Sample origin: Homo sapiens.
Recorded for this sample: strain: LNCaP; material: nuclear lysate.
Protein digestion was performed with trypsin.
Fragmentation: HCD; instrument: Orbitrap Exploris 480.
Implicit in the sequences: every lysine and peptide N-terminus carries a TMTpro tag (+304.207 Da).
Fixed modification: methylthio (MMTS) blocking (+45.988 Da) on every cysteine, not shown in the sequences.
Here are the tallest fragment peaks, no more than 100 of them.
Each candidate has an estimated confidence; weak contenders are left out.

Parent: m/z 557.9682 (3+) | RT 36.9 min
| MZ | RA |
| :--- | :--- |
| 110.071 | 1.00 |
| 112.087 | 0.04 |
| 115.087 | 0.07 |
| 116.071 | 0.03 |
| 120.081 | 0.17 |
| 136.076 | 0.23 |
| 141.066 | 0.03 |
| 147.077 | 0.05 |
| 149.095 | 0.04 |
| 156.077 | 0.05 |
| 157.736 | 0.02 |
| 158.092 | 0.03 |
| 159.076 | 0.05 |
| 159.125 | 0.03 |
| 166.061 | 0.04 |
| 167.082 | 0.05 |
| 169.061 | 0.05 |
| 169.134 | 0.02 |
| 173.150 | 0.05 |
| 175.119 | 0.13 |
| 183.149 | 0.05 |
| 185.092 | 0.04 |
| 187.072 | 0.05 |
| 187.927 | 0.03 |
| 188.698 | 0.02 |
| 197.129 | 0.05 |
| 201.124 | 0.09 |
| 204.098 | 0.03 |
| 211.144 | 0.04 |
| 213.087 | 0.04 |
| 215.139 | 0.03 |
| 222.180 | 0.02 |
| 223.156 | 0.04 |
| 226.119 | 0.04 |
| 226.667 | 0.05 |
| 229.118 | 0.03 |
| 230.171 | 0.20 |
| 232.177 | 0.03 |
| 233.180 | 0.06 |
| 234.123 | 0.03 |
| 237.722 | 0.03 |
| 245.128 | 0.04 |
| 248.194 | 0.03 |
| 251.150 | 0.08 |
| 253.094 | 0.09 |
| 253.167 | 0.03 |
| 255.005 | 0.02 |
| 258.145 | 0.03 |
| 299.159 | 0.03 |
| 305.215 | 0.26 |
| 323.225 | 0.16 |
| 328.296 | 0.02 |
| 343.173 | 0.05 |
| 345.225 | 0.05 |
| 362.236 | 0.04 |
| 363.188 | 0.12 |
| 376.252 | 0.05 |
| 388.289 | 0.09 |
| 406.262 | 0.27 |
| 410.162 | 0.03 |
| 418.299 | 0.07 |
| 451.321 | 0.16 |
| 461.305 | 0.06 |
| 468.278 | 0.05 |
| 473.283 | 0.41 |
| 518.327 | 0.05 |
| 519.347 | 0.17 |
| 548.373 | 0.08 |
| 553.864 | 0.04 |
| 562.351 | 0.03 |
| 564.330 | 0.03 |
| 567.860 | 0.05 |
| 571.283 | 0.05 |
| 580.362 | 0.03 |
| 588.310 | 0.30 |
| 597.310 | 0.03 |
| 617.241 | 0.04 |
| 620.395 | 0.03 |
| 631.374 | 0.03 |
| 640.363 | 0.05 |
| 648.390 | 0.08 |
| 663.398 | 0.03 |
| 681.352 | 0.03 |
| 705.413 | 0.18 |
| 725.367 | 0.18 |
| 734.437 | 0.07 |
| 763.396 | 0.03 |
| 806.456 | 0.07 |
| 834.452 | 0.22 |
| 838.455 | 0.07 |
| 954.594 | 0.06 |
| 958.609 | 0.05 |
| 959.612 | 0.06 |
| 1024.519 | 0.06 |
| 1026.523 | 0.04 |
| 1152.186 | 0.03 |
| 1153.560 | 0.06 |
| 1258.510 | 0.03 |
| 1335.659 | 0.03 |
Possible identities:
* TLEGELHDLRGQ - 99%
Chemical formula: C65[13C]7H119N19[15N]2O24 | Theoretical neutral mass: 1670.8912 Da | Precursor mass error: -5.1 ppm | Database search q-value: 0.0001 | Protein: Prelamin-A/C (LMNA, P02545)
Ions assigned:
m/z 147.077: y1
m/z 204.098: y2
m/z 473.283: y4
m/z 588.310: y5
m/z 725.367: y6
m/z 363.188: y6(2+)
m/z 838.455: y7
m/z 1024.519: y9
m/z 1153.560: y10
m/z 406.262: b1
m/z 519.347: b2
m/z 648.390: b3
m/z 705.413: b4
m/z 834.452: b5
m/z 187.072: y2-NH3
m/z 343.173: y3-NH3
m/z 571.283: y5-NH3
m/z 620.395: a3
m/z 806.456: a5
m/z 201.124: internal DL-CO
m/z 223.156: internal LH-CO
m/z 229.118: internal DL
m/z 251.150: internal LH
m/z 253.094: internal HD
m/z 110.071: imm(H)
m/z 112.087: imm(R-NH3)
m/z 305.215: whole tag